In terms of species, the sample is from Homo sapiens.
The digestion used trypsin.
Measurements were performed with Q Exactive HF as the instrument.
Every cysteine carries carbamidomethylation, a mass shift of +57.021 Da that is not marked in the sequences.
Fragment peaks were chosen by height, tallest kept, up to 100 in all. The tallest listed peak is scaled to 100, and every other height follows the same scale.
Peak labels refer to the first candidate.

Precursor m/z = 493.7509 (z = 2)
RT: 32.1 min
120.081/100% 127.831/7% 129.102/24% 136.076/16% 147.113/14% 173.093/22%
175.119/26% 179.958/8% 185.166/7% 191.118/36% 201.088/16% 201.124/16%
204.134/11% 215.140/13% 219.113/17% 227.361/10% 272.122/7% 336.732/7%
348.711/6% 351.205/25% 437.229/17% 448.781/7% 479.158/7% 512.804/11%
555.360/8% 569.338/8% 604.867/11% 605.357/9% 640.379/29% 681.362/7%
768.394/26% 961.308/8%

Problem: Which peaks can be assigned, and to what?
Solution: 120.08: imm(F) | 129.10: y1-H2O | 147.11: y1 | 191.12: a2 | 204.13: y2 | 219.11: b2 | 351.21: y3 | 681.36: y7 | 768.39: y8

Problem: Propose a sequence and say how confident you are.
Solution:
  FASSGSVFGK - high